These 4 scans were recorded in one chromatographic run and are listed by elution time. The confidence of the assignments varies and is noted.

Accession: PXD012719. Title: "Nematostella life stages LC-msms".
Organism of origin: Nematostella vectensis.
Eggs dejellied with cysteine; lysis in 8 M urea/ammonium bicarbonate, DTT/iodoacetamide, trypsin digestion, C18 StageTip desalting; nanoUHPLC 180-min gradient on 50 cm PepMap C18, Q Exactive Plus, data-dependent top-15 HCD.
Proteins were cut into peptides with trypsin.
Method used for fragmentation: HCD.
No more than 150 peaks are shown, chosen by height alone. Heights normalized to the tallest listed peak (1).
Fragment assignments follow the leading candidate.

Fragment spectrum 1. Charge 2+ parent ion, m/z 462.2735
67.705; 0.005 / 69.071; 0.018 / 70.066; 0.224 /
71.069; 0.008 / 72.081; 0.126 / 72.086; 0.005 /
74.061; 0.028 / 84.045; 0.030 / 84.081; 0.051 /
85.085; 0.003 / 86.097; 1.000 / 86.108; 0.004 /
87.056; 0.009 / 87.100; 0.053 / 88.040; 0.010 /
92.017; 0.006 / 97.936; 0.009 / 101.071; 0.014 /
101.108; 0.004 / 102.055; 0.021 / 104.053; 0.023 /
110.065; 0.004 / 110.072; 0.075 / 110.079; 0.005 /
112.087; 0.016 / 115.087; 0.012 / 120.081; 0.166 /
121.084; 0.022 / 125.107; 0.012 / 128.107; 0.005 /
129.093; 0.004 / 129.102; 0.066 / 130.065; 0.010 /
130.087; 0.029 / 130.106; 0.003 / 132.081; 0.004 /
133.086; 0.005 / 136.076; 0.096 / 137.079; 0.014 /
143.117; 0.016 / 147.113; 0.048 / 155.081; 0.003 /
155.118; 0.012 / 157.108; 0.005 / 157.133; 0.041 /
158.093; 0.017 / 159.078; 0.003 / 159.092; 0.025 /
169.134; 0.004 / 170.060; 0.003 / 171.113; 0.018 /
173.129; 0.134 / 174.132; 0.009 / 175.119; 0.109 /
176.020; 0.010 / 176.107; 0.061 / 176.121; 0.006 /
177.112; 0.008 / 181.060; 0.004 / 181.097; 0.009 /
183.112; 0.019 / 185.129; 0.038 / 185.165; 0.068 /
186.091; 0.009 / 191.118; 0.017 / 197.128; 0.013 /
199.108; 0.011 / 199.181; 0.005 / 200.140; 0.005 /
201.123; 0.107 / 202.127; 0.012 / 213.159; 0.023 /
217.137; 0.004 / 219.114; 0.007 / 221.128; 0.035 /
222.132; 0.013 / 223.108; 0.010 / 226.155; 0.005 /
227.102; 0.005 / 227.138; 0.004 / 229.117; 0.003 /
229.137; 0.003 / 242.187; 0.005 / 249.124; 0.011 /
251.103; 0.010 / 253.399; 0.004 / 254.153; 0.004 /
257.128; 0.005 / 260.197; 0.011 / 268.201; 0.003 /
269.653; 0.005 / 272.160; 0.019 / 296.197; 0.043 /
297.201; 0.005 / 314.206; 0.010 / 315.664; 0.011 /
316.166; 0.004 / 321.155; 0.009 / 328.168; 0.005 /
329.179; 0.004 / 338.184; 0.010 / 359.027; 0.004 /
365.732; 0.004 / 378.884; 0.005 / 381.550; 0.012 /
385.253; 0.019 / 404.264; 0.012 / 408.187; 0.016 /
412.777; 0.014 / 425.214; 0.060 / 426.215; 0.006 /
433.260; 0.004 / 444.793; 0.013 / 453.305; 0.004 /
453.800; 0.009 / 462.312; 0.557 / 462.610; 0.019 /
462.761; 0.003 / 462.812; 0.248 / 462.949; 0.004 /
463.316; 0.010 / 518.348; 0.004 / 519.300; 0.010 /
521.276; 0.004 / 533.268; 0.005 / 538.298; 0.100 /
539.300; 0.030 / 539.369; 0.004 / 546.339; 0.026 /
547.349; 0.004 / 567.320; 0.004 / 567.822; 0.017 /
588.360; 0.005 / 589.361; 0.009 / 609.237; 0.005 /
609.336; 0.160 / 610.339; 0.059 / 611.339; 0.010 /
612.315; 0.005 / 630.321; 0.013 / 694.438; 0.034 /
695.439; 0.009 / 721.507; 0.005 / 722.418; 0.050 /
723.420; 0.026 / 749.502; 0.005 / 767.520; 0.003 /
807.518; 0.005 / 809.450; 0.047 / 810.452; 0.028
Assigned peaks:
175.119  y1+
338.184  y2+
425.214  y3+
538.298  y4+
269.653  y4++
609.336  y5+
722.418  y6+
809.450  y7+
201.123  b2+
314.206  b3+
157.108  y1-H2O+
158.093  y1-NH3+
321.155  y2-NH3+
408.187  y3-NH3+
521.276  y4-NH3+
183.112  b2-H2O+
296.197  b3-H2O+
173.129  a2+
157.133  IA-CO internal
185.129  IA internal
223.108  SY-CO internal
251.103  SY internal
272.160  SIA internal
86.097  Imm-L/I
112.087  Imm-R-NH3
136.076  Imm-Y
87.100  Imm-L/I isotope
137.079  Imm-Y isotope
174.132  a2+ isotope
176.121  y1+ isotope
202.127  b2+ isotope
297.201  b3-H2O+ isotope
426.215  y3+ isotope
539.300  y4+ isotope
610.339  y5+ isotope
611.339  y5+ 2nd isotope
723.420  y6+ isotope
810.452  y7+ isotope
Assignment: LSIAISYR picked at isotope +1
Reliability: secure

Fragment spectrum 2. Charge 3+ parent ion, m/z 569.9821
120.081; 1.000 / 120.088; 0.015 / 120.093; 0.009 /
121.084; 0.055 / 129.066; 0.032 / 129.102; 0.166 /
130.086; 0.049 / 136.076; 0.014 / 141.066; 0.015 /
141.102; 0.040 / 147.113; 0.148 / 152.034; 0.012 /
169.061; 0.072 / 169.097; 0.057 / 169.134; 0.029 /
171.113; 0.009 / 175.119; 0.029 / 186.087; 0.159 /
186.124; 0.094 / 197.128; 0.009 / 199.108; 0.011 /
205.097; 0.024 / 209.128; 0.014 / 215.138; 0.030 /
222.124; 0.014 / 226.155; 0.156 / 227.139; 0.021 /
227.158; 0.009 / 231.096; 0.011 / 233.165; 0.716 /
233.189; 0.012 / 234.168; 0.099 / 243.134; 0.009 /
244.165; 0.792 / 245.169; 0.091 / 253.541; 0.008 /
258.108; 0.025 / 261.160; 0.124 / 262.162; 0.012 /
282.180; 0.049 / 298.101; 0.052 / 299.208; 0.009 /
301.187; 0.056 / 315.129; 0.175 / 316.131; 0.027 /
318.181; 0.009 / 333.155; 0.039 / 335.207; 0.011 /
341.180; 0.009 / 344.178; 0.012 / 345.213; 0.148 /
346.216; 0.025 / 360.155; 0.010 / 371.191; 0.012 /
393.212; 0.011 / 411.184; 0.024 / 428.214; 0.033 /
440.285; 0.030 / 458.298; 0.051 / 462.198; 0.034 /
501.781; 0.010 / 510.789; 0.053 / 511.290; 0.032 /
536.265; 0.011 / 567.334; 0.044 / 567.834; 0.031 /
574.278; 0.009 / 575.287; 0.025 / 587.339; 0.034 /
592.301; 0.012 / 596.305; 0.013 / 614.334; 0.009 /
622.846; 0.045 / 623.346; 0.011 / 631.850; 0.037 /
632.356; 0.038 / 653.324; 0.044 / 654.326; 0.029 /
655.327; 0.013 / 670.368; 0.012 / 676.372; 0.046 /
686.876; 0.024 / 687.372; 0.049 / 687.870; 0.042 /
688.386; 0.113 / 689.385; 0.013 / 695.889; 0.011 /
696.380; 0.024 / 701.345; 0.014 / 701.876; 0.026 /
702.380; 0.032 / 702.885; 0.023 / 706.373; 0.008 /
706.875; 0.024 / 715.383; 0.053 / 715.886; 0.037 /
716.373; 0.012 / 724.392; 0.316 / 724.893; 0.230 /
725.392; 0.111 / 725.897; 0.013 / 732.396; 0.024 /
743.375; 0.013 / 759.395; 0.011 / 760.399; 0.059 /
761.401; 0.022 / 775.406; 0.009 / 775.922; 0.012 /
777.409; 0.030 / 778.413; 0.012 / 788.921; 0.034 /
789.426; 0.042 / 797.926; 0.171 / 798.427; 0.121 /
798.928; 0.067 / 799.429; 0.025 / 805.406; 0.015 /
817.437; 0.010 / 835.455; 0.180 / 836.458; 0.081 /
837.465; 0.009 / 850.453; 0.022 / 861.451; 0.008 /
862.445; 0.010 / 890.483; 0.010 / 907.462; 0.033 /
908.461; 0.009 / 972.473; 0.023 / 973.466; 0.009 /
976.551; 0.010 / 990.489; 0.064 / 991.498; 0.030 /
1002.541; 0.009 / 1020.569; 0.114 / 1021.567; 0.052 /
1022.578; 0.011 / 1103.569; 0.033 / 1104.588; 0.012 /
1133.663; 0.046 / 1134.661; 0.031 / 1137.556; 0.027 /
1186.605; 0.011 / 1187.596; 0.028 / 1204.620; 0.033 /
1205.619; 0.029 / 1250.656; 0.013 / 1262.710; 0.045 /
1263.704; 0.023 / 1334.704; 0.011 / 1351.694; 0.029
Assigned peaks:
147.113  y1+
244.165  y2+
345.213  y3+
458.298  y4+
587.339  y5+
688.386  y6+
835.455  y7+
1133.663  y9+
567.334  y9++
1262.710  y10+
631.850  y10++
695.889  y11++
724.392  y12++
797.926  y13++
261.160  b2+
318.181  b3+
575.287  b5+
1020.569  b8+
510.789  b8++
1250.656  b10+
129.102  y1-H2O+
130.086  y1-NH3+
226.155  y2-H2O+
227.139  y2-NH3+
440.285  y4-H2O+
817.437  y7-H2O+
622.846  y10-H2O++
686.876  y11-H2O++
687.372  y11-NH3++
715.383  y12-H2O++
788.921  y13-H2O++
789.426  y13-NH3++
670.368  b6-H2O+
1002.541  b8-H2O+
501.781  b8-H2O++
1103.569  b9-H2O+
1104.588  b9-NH3+
233.165  a2+
171.113  TP-CO internal
186.087  GQ internal
197.128  IT-H2O internal
199.108  TP internal
205.097  FG internal
215.138  IT internal
231.096  TE internal
243.134  EL internal
258.108  QE internal
299.208  LK[+57.0215] internal
315.129  GQE internal
333.155  FGQ internal
371.191  QEL internal
428.214  GQEL internal
462.198  FGQE internal
120.081  Imm-F
121.084  Imm-F isotope
227.158  y2-H2O+ isotope
234.168  a2+ isotope
245.169  y2+ isotope
262.162  b2+ isotope
316.131  GQE internal isotope
346.216  y3+ isotope
511.290  b8++ isotope
567.834  y9++ isotope
623.346  y10-H2O++ isotope
632.356  y10++ isotope
687.870  y11-NH3++ isotope
689.385  y6+ isotope
715.886  y12-H2O++ isotope
724.893  y12++ isotope
725.392  y12++ 2nd isotope
725.897  y12++ 3rd isotope
798.427  y13++ isotope
798.928  y13++ 2nd isotope
799.429  y13++ 3rd isotope
836.458  y7+ isotope
837.465  y7+ 2nd isotope
1021.567  b8+ isotope
1022.578  b8+ 2nd isotope
1134.661  y9+ isotope
1263.704  y10+ isotope
Assignment: LFGQELK[+57.0215]FTEITPK
Reliability: favoured

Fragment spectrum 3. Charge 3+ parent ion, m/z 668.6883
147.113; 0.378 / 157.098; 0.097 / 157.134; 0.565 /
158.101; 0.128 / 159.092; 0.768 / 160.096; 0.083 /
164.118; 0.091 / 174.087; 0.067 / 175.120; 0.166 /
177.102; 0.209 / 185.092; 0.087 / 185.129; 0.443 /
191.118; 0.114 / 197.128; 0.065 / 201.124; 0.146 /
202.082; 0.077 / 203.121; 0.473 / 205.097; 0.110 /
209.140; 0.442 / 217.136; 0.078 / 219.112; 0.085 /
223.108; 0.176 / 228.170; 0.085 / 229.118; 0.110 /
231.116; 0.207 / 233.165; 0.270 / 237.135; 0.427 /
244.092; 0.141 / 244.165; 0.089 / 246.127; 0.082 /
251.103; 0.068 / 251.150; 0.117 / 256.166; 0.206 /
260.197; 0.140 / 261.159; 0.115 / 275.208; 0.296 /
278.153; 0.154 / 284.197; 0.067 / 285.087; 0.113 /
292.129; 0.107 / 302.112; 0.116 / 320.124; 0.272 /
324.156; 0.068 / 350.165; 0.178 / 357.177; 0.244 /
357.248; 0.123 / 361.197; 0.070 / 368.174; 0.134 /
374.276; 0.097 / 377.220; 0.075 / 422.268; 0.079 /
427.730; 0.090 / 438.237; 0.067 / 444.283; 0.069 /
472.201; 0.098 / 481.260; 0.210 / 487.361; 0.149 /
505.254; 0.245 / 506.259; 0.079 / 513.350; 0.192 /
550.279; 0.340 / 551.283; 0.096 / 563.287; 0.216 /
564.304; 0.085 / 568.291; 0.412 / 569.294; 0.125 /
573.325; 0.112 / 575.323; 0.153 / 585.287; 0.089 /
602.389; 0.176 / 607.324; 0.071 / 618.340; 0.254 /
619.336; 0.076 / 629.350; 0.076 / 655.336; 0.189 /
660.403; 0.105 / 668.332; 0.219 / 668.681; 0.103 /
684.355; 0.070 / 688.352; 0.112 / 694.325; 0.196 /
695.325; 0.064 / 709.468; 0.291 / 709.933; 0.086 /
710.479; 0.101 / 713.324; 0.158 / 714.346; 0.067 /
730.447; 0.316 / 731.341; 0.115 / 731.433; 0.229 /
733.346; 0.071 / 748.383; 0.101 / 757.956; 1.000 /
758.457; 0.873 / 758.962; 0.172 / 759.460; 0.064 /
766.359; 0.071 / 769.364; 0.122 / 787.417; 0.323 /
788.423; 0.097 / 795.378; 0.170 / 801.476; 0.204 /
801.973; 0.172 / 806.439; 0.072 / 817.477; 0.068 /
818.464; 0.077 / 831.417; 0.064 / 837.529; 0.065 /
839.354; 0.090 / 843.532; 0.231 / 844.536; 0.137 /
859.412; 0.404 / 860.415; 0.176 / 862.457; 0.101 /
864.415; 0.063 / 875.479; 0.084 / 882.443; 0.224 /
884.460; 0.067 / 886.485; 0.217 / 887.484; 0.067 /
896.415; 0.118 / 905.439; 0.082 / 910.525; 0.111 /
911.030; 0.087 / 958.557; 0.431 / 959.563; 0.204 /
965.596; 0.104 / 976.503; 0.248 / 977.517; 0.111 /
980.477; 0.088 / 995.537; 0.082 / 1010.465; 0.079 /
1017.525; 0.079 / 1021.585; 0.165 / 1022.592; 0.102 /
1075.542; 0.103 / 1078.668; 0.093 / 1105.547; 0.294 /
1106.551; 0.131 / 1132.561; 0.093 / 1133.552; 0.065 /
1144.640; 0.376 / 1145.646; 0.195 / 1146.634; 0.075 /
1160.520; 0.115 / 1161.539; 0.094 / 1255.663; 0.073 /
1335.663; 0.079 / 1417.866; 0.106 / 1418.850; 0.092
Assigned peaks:
147.113  y1+
275.208  y2+
374.276  y3+
487.361  y4+
602.389  y5+
730.447  y6+
843.532  y7+
422.268  y7++
958.557  y8+
1144.640  y9+
237.135  b2+
368.174  b3+
481.260  b4+
568.291  b5+
859.412  b7+
1160.520  b9+
357.248  y3-NH3+
564.304  y9-NH3++
1255.663  y10-NH3+
350.165  b3-H2O+
550.279  b5-H2O+
357.177  b6-H2O++
209.140  a2+
831.417  a7+
472.201  DIQD internal
159.092  Imm-W
160.096  Imm-W isotope
551.283  b5-H2O+ isotope
569.294  b5+ isotope
844.536  y7+ isotope
860.415  b7+ isotope
959.563  y8+ isotope
1145.646  y9+ isotope
Assignment: HVMLSYQWDIQDLVKK picked at isotope +1
Reliability: secure

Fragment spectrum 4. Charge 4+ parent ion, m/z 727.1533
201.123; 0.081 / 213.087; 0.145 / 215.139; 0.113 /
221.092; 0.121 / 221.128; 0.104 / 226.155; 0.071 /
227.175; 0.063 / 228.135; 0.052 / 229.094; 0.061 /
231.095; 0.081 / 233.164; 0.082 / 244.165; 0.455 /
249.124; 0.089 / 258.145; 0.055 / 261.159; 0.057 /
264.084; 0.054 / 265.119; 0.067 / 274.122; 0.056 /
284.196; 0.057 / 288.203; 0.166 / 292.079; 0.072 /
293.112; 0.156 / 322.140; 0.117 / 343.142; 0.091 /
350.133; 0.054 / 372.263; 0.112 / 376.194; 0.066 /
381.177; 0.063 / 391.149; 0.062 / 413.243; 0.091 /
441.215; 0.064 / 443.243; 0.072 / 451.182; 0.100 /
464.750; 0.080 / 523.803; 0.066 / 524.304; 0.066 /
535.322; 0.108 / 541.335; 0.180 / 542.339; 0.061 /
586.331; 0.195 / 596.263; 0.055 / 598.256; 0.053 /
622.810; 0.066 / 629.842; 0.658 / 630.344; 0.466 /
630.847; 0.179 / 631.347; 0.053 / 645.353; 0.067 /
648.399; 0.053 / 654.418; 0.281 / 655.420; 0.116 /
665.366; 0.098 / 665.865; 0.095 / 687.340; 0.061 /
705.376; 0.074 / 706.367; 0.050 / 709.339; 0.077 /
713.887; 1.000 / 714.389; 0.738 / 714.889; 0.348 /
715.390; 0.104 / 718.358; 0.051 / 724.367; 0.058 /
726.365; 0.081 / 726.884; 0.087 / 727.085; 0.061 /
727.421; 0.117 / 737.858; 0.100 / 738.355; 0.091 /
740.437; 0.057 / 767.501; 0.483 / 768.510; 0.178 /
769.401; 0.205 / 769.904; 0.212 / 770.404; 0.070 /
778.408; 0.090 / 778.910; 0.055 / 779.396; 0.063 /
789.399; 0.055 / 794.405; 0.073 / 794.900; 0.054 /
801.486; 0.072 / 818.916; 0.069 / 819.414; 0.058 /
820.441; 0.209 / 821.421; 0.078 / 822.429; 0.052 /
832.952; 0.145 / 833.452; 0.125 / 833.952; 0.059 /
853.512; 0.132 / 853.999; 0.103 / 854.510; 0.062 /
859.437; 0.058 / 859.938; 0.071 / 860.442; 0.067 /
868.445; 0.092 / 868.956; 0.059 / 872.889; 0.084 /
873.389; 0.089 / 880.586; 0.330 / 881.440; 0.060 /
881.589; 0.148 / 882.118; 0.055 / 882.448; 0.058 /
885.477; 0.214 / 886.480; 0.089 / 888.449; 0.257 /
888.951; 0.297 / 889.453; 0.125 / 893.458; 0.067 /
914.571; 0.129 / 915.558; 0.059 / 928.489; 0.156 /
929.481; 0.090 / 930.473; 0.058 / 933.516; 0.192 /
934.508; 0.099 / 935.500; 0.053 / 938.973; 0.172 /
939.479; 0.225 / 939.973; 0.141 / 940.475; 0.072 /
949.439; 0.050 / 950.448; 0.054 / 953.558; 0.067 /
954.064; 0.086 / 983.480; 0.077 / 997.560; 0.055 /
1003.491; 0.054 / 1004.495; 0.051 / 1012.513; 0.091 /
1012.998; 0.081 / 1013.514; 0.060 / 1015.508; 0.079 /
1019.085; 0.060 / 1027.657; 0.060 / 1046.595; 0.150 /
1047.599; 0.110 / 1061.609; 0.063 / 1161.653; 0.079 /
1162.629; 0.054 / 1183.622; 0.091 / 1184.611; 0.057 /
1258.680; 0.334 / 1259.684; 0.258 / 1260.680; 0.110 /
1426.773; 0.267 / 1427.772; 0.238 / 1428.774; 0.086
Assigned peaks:
244.165  y2+
372.263  y3+
535.322  y4+
648.399  y5+
933.516  y8+
1046.595  y9+
523.803  y9++
1258.680  y11+
629.842  y11++
665.366  y12++
1426.773  y13+
713.887  y13++
778.408  y14++
859.938  y15++
888.449  y16++
938.973  y17++
1012.513  y18++
227.175  b2+
654.418  b6+
767.501  b7+
880.586  b8+
1027.657  b9+
226.155  y2-H2O+
705.376  y13-NH3++
769.401  y14-H2O++
769.904  y14-NH3++
1003.491  y18-H2O++
213.087  PD internal
221.092  GY internal
221.128  FT-CO internal
228.135  NI internal
229.094  NN internal
233.164  IF-CO internal
249.124  FT internal
261.159  IF internal
265.119  YE-CO internal
284.196  GLI internal
293.112  YE internal
322.140  TGY internal
350.133  GYE internal
381.177  PAPD internal
451.182  TGYE internal
524.304  y9++ isotope
630.344  y11++ isotope
630.847  y11++ 2nd isotope
631.347  y11++ 3rd isotope
655.420  b6+ isotope
665.865  y12++ isotope
714.389  y13++ isotope
714.889  y13++ 2nd isotope
715.390  y13++ 3rd isotope
768.510  b7+ isotope
770.404  y14-NH3++ isotope
778.910  y14++ isotope
860.442  y15++ isotope
881.589  b8+ isotope
888.951  y16++ isotope
889.453  y16++ 2nd isotope
939.479  y17++ isotope
939.973  y17++ 2nd isotope
940.475  y17++ 3rd isotope
1047.599  y9+ isotope
1259.684  y11+ isotope
1260.680  y11+ 2nd isotope
1427.772  y13+ isotope
1428.774  y13+ 2nd isotope
Assignment: ILKLEGLIFTGYEPAPDLGNNIYKPK picked at isotope +2
Reliability: secure